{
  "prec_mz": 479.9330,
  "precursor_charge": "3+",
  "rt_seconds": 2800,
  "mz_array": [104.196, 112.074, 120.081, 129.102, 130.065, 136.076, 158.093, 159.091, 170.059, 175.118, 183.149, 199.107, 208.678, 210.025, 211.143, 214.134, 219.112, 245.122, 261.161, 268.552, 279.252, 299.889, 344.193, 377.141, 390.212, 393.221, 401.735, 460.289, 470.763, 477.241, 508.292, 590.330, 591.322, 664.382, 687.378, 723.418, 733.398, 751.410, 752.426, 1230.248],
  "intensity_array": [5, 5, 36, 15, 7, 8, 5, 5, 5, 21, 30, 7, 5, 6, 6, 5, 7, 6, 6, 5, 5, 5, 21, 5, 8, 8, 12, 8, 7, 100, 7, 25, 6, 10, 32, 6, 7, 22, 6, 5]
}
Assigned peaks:
m/z 175.118: y1+
m/z 390.212: y3+
m/z 477.241: y4+
m/z 590.330: y5+
m/z 687.378: y6+
m/z 344.193: y6++
m/z 460.289: b4+
m/z 664.382: b6+
m/z 751.410: b7+
m/z 158.093: y1-NH3+
m/z 245.122: y2-NH3+
m/z 733.398: b7-H2O+
m/z 723.418: a7+
m/z 183.149: internal PI-CO
m/z 211.143: internal PI
m/z 219.112: internal FA
m/z 261.161: internal IF
m/z 120.081: imm F
Potential peptides:
1. KFAIFGSPISQSR | 0.99
Cleavages seen: 7 of 12 | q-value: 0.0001

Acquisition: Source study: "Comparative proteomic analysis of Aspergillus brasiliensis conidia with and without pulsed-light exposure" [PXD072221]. Sample from Aspergillus brasiliensis CBS 101740. The sample: strain: CBS 101740; material: conidia; treatment: untreated control; dose: 0 J/cm2. Digestion protease: trypsin. Instrument | Q Exactive HF.